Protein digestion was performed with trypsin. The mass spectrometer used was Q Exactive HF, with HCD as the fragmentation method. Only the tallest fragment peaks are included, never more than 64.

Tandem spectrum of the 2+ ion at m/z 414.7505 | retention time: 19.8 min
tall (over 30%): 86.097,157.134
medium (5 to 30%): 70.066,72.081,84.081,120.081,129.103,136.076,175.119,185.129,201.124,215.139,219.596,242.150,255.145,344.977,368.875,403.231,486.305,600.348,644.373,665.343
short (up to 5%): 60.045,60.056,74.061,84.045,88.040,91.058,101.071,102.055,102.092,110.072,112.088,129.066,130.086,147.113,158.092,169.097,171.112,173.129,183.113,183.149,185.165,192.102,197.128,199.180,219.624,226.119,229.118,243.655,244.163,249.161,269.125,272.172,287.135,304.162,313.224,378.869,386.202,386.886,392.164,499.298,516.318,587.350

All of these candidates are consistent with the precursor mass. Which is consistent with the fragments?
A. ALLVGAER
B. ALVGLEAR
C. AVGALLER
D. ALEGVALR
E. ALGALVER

Answer: E
Matching b and y ions: 4 for A, 3 for B, 3 for C, 3 for D and 8 for E.

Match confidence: 99%
Marked peaks: 86.097 -> L/I immonium; 157.134 -> a2; 644.373 -> y6; 201.124 -> internal VE-CO; 175.119 -> y1; 242.150 -> b3; 72.081 -> V immonium; 185.129 -> b2; 403.231 -> y3; 516.318 -> y4; 84.045 -> E-H2O immonium; 587.350 -> y5; 229.118 -> internal VE; 158.092 -> y1-NH3; 287.135 -> y2-NH3; 304.162 -> y2; 112.088 -> R-NH3 immonium; 101.071 -> internal GA-CO; 171.112 -> internal LG; 129.066 -> internal GA; 386.202 -> y3-NH3; 102.055 -> E immonium